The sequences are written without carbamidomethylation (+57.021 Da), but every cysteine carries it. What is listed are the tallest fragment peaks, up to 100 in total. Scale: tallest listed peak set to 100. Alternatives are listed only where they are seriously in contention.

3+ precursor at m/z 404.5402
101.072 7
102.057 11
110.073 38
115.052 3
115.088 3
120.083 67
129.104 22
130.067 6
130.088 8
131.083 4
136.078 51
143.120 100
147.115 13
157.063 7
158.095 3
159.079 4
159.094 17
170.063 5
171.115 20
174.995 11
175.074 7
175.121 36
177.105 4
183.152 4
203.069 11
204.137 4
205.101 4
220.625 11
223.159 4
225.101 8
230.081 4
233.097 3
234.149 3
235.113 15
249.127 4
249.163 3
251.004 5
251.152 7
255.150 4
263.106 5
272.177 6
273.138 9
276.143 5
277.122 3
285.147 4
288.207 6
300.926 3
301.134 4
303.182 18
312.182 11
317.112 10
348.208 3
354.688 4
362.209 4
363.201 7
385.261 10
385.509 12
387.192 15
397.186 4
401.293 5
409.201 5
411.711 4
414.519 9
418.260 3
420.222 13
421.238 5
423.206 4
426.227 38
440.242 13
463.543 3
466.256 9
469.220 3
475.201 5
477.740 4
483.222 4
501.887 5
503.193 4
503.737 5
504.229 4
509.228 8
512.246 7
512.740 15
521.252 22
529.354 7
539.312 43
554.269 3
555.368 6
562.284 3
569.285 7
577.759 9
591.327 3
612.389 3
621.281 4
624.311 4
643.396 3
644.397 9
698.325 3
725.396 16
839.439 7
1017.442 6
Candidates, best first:
1. AVSDNWLNHR (confidence 99%)
Molecular formula: C52H78N18O16
Calculated mass: 1210.5843 Da
Cleavages seen: 8 of 9
Organism: Carnobacterium maltaromaticum
Fragment ions: 110.073 [immonium H], 143.120 [a2], 158.095 [y1-NH3], 159.094 [immonium W], 171.115 [b2], 175.074 [internal-SD-CO], 175.121 [y1], 203.069 [internal-SD], 205.101 [y3-NH3++], 230.081 [internal-DN], 273.138 [internal-NW-CO], 301.134 [internal-NW], 312.182 [y2], 317.112 [internal-SDN], 354.688 [y5-NH3++], 363.201 [y5++], 409.201 [y3-NH3], 411.711 [y6-NH3++], 420.222 [y6++], 426.227 [y3], 469.220 [y7-NH3++], 477.740 [y7++], 503.193 [internal-SDNW], 512.246 [y8-H2O++], 512.740 [y8-NH3++], 521.252 [y8++], 539.312 [y4], 725.396 [y5], 839.439 [y6]

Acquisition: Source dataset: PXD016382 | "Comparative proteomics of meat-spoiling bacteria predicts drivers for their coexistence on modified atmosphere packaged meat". Sample conditions: material: bacterial cells; medium: meat simulation medium; time: exponential growth phase. For digestion, trypsin was used. Run on Q Exactive HF-X, fragmented with HCD.